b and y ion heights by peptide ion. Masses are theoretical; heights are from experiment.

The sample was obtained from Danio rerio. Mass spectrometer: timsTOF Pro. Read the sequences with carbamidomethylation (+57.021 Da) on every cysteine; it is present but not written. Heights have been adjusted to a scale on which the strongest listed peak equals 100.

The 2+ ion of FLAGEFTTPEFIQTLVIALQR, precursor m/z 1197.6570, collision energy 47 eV
261.160	44	b2
303.178	9	y2
332.197	25	b3
389.218	31	b4
416.262	49	y3
487.299	92	y4
518.261	50	b5
600.383	57	y5
665.329	33	b6
699.451	60	y6
766.377	21	b7
812.535	38	y7
867.425	100	b8
913.583	32	y8
1041.641	22	y9
1093.520	9	b10
1154.726	11	y10
1301.794	9	y11
1353.672	41	b12
1527.889	19	y13
1582.779	18	b14

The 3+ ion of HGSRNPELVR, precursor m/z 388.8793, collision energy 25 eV
274.187	13	y2
276.635	17	b5^2
282.120	16	b3
307.187	7	y5^2
325.162	25	b6^2
387.271	62	y3
389.683	29	b7^2
438.221	14	b4
442.259	25	y7^2
446.225	19	b8^2
485.775	29	y8^2
495.759	16	b9^2
514.286	100	y9^2
516.314	7	y4
552.264	21	b5
613.367	66	y5
649.316	6	b6
727.410	31	y6
778.359	6	b7
891.443	9	b8

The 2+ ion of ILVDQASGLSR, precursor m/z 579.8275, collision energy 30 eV
227.175	53	b2
262.151	28	y2
326.244	13	b3
375.235	13	y3
432.257	58	y4
441.271	7	b4
519.289	91	y5
569.329	49	b5
590.326	91	y6
640.366	6	b6
718.384	59	y7
833.411	74	y8
932.480	100	y9
1045.564	14	y10

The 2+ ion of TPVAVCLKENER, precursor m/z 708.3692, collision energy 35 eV
298.176	29	b3
304.162	24	y2
369.213	100	b4
418.204	47	y3
468.282	97	b5
547.247	33	y4
628.312	10	b6
675.342	27	y5
741.396	5	b7
788.426	38	y6
869.491	6	b8
948.457	40	y7
998.534	6	b9
1047.525	18	y8
1118.562	16	y9
1217.631	6	y10

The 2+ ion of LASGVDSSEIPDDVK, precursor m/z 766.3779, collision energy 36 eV
272.160	49	b3
361.208	49	y3
476.235	43	y4
543.277	50	b6
573.288	100	y5
630.309	56	b7
686.372	13	y6
717.341	20	b8
815.415	23	y7
846.384	14	b9
902.447	13	y8
989.479	61	y9
1104.505	80	y10
1347.627	12	y13

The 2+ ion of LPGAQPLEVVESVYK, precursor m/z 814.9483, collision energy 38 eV
310.176	83	y2
467.261	72	b5
496.277	48	y4
625.319	63	y5
823.456	100	y7
905.509	78	b9
1065.583	50	y9
1162.635	22	y10

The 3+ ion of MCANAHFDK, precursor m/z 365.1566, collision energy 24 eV
262.140	34	y2
273.637	22	y4^2
292.078	12	b2
309.156	4	y5^2
363.116	19	b3
366.177	20	y6^2
401.696	28	y7^2
409.208	100	y3
477.158	19	b4
481.711	16	y8^2
546.267	48	y4
617.304	24	y5
685.254	4	b6
731.347	28	y6
802.384	29	y7

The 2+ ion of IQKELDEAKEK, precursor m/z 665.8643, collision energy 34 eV
242.150	49	b2
276.155	59	y2
370.245	16	b3
404.250	29	y3
475.287	62	y4
499.287	80	b4
604.330	100	y5
612.372	62	b5
719.357	39	y6
727.398	42	b6
832.441	71	y7
856.441	32	b7
927.478	16	b8
961.484	62	y8
1055.573	14	b9
1089.579	16	y9
1217.637	41	y10

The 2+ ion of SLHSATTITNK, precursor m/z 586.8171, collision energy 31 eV
261.156	26	y2
338.182	35	b3
362.203	30	y3
425.214	39	b4
475.287	16	y4
496.251	30	b5
576.335	35	y5
597.299	27	b6
677.383	37	y6
698.347	16	b7
748.420	46	y7
811.431	10	b8
835.452	100	y8
912.479	9	b9
972.511	30	y9

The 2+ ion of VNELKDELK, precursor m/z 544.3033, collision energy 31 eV
214.119	31	b2
260.197	58	y2
343.161	100	b3
389.239	62	y3
456.245	20	b4
504.266	72	y4
584.340	7	b5
632.361	76	y5
699.367	45	b6
745.445	72	y6
828.410	31	b7
874.488	56	y7
941.494	16	b8
988.531	52	y8

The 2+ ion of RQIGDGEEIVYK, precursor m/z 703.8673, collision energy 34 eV
285.167	16	b2
310.176	100	y2
398.251	40	b3
409.245	57	y3
455.272	15	b4
522.329	45	y4
570.299	53	b5
627.321	6	b6
651.371	34	y5
756.363	22	b7
837.435	14	y7
885.406	89	b8
998.490	58	b9
1009.484	5	y9
1097.559	69	b10
1260.622	21	b11